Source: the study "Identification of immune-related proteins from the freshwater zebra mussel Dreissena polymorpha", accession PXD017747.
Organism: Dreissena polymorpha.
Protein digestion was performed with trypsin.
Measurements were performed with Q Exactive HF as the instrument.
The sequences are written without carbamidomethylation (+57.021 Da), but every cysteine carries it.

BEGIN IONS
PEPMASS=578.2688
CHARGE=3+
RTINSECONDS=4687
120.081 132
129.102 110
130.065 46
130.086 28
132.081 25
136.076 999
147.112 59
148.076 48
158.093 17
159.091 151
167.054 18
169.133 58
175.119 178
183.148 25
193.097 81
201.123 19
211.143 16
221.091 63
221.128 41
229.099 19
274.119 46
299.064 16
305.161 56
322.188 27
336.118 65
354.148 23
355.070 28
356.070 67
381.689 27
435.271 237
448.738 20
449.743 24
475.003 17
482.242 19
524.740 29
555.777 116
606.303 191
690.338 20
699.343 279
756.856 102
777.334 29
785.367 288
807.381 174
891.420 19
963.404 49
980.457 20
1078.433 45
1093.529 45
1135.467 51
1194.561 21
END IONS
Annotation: 175.119 y1+, 322.188 y2+, 435.271 y3+, 807.381 y6+, 482.242 y7++, 555.777 y8++, 606.303 y9++, 699.343 y10++, 756.856 y11++, 785.367 y12++, 221.091 b2+, 336.118 b3+, 158.093 y1-NH3+, 305.161 y2-NH3+, 1093.529 y8-NH3+, 1194.561 y9-NH3+, 690.338 y10-H2O++, 193.097 a2+, 120.081 imm(F), 136.076 imm(Y), 159.091 imm(W)
Best hit: YGDWTFRPCDIFR
Probability correct: 0.99
Next best: none close
Mods: only the fixed ones
Calculated mass: 1731.7828 Da
Precursor error: +1.0 ppm
Explained intensity: 76%
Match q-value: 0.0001
From protein: F5/8 type C domain-containing protein (DPMN_003957, A0A9D4MPW6)
Position in protein: 709-721
Taxon: Dreissena polymorpha